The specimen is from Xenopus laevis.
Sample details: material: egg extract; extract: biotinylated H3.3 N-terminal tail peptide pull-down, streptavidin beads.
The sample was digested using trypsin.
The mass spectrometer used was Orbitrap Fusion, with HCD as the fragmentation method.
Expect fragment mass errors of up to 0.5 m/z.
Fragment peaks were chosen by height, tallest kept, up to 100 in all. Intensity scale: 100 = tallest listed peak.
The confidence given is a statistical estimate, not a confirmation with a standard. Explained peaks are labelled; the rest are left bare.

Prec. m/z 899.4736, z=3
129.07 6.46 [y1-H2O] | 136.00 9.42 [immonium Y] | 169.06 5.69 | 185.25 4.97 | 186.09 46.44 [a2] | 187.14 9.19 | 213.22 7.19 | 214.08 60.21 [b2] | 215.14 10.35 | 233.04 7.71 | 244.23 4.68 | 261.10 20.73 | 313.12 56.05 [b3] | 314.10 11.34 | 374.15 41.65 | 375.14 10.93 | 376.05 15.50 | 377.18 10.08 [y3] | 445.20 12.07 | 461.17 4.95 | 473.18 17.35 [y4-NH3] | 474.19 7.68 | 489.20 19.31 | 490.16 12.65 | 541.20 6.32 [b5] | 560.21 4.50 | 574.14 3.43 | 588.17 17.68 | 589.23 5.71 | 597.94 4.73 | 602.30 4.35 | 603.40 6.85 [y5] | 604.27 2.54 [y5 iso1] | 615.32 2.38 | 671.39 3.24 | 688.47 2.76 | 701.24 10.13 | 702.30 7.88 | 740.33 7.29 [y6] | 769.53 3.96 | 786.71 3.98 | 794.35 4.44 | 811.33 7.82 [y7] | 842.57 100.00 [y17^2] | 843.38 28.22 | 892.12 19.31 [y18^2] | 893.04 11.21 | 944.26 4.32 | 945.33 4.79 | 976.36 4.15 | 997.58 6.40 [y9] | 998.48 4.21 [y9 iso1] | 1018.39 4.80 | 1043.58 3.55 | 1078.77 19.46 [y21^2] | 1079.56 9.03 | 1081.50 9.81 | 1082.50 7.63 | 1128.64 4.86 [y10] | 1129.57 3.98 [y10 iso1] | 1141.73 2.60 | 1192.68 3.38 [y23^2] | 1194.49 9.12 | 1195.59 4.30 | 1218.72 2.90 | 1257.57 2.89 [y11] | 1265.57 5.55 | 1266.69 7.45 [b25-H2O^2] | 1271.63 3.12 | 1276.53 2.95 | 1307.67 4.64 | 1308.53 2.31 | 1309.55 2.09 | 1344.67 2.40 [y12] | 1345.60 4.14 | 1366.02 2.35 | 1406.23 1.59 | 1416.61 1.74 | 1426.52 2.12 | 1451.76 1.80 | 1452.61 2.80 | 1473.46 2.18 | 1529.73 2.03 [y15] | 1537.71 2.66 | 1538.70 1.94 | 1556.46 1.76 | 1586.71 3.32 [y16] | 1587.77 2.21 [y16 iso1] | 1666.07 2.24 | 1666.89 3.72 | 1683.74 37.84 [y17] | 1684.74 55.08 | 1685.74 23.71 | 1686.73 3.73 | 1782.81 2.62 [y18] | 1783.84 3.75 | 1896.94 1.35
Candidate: NVVIDPYLVPGGGASEMSVAHILTEK
Probability correct: 0.99
Error: +3.7 ppm; Intensity explained: 46%; Backbone bonds with an ion: 15 of 25; Measured neutral mass: 2695.399 Da